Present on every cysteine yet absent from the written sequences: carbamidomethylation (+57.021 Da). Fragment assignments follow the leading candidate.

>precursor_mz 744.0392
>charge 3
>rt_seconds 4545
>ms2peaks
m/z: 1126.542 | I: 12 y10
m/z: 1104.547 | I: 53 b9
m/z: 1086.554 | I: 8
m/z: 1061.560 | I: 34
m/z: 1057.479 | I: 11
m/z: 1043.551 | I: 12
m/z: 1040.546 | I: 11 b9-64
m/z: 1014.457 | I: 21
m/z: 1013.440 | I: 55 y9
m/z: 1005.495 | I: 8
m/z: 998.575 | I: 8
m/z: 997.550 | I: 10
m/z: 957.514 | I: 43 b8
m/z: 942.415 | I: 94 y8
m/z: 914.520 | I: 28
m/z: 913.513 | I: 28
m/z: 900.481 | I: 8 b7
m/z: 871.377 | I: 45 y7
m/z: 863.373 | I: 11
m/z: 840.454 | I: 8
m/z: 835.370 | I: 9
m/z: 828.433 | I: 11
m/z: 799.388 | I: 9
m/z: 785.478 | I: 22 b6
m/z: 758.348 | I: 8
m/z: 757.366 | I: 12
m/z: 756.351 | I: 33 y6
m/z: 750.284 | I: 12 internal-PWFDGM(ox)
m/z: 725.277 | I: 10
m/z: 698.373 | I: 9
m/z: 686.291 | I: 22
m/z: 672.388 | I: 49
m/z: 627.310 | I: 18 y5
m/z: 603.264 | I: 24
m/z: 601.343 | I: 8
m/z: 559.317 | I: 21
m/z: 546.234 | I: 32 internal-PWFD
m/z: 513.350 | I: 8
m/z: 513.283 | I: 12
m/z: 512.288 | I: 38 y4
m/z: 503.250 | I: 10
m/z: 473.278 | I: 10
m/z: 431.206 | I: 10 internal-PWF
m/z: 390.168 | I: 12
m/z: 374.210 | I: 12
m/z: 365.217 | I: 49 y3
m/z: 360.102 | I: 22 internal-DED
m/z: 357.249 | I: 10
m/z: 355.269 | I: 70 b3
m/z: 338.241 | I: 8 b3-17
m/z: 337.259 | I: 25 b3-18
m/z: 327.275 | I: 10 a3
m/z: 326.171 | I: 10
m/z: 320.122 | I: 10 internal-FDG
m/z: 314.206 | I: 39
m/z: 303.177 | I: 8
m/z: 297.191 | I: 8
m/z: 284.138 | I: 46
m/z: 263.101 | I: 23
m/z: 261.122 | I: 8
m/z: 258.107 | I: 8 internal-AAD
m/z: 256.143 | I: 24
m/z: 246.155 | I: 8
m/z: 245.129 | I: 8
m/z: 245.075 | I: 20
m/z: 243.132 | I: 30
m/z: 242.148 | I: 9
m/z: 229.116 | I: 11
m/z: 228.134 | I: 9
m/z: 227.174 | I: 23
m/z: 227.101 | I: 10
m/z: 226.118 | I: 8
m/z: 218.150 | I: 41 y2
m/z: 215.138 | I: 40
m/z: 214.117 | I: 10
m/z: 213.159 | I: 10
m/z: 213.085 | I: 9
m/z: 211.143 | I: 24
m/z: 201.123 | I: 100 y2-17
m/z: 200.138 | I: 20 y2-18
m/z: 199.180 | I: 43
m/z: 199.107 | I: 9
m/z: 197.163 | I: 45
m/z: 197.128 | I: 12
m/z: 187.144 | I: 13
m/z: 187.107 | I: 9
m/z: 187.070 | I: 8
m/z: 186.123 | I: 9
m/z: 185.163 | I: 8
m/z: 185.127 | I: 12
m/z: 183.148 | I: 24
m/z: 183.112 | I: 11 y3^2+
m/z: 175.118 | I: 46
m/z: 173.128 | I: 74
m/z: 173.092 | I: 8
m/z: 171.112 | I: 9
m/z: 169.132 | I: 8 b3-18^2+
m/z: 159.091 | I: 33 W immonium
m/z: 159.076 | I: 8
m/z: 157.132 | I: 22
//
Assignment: KLLPWFDGM(ox)LAADEDFFAK (90%)
PTMs: oxidation on M9 | Elemental formula: C106H152N22O29S | Monoisotopic mass: 2229.0816 Da | Error: +6.3 ppm | Explained intensity: 43% | Backbone bonds with an ion: 13 of 18 | Measured neutral mass: 2229.096 Da | Order not fixed by the main ion series: K1-L3, P4-F6, A18-K19

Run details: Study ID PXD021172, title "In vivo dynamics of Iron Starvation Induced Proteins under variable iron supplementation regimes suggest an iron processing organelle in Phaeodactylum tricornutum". Biological source: Phaeodactylum tricornutum. Conditions of this sample: material: cells. Proteolysis was carried out with trypsin. The spectra were recorded on Q Exactive Plus.